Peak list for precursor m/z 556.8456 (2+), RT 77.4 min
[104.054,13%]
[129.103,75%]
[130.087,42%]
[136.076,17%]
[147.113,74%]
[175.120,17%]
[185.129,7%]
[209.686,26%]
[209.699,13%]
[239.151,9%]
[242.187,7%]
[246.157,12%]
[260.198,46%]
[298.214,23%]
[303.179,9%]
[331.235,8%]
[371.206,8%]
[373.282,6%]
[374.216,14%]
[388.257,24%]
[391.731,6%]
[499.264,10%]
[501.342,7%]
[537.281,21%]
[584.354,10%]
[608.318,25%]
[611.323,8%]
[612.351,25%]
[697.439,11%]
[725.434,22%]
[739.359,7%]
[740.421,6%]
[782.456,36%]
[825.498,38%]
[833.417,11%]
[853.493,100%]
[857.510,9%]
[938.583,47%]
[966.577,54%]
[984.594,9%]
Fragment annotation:
m/z 147.11: y1 +K
m/z 260.20: y2 +L
m/z 331.24: y3 +A
m/z 388.26: y4 +G
m/z 501.34: y5 +I
m/z 857.51: y8 +DQI
m/z 371.21: b3 +VRD
m/z 499.26: b4 +Q
m/z 612.35: b5 +I
m/z 725.43: b6 +I
m/z 782.46: b7 +G
m/z 391.73: b7++
m/z 853.49: b8 +A
m/z 966.58: b9 +L
m/z 129.10: y1-H2O
m/z 130.09: y1-NH3
m/z 242.19: y2-H2O
m/z 239.15: b2-NH3
m/z 584.35: a5
m/z 697.44: a6
m/z 825.50: a8
m/z 938.58: a9
m/z 185.13: internal AL
Match: VRDQIIGALK, secure
PTMs: none
Calculated monoisotopic mass: 1111.6713 Da
Precursor mass error: +4.8 ppm
Intensity explained: 74%
Bonds covered: 8 of 9
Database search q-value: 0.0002
From protein: (S)-3-amino-2-methylpropionate transaminase (Gabat, Q8MYV0)
Residues: 436-445
Protein's organism: Drosophila melanogaster
Measured neutral mass: 1111.677 Da

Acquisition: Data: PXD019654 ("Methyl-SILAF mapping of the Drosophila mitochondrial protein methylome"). The material is from Drosophila melanogaster. enzyme=trypsin. Fragmentation used: HCD.